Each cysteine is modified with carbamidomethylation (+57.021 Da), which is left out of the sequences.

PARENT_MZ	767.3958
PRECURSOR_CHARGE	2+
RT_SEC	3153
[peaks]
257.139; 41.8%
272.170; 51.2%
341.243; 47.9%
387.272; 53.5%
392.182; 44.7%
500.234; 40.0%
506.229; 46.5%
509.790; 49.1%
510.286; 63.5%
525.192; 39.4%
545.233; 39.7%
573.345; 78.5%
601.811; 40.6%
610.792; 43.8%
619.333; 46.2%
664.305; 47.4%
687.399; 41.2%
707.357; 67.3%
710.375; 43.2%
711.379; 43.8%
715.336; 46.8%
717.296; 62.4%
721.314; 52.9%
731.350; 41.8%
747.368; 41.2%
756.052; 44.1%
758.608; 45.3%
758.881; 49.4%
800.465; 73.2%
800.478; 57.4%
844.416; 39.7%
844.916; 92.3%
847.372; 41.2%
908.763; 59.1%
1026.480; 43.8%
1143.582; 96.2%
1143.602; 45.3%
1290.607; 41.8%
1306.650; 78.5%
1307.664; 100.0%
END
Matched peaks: {"387.272": "y3 +VIR", "573.345": "y4 +W", "687.399": "y5 +N", "800.478": "y6 +L", "1143.582": "y9 +DNN", "1306.650": "y10 +Y", "710.375": "y11++ +L", "506.229": "b4", "717.296": "b6-NH3", "758.881": "precursor-NH3++", "392.182": "internal-LYD", "1307.664": "y10 13C"}
Proposed sequence: NLYDNNLNWVIR
Estimated confidence: 99%
PTMs: none
Elemental formula: C69H104N20O20
Calculated mass: 1532.7736 Da
Precursor mass error: +2.3 ppm
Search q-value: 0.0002
Taxon: Candidatus Lokiarchaeum
Precursor neutral mass: 1532.777 Da

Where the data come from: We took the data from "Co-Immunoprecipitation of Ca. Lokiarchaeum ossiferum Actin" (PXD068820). The sample was obtained from Candidatus Lokiarchaeum ossiferum. Sample details: material: formaldehyde-crosslinked cell lysate; treatment: IgG beads (control); extract: immunoprecipitation, on-bead digest. Enzymatic digestion was performed using trypsin. Instrument for these spectra: timsTOF HT.